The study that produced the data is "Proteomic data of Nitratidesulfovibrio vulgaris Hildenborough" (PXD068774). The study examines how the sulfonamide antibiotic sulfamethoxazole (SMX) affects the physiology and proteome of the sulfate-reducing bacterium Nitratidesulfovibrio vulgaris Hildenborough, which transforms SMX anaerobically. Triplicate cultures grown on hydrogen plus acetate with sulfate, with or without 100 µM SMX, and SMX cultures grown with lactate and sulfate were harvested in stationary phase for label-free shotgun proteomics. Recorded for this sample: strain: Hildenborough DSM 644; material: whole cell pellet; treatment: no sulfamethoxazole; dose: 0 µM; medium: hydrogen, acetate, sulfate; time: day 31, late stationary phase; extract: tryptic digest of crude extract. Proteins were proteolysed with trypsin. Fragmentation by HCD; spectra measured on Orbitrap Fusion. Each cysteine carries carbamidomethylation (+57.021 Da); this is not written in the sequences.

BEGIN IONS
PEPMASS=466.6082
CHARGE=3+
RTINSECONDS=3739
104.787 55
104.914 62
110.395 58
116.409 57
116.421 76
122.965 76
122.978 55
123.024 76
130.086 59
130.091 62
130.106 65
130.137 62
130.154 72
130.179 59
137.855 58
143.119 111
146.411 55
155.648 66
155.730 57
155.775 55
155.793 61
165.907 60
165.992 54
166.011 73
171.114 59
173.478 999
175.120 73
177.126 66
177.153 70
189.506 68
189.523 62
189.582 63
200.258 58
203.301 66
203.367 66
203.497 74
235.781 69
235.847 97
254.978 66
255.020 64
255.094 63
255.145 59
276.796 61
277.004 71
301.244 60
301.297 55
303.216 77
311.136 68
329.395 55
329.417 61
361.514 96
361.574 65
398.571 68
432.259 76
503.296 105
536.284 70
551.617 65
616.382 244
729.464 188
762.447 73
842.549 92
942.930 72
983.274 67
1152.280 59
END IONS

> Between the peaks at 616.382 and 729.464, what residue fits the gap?
With a residue mass of 113.084, leucine or isoleucine (L/I) matches the gap of 113.082.

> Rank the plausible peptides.
INEAQLILAEKR
Posterior probability: 99%

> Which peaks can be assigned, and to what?
* 616.382 = y5+
* 729.464 = y6+
* 503.296 = y4+
* 842.549 = y7+
* 303.216 = y2+
* 432.259 = y3+
* 175.120 = y1+

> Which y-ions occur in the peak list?
y1, y2, y3, y4, y5, y6 and y7.

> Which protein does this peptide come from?
Uncharacterized protein (Dvul_1148, A0A0H3A7M2), residues 15 to 26.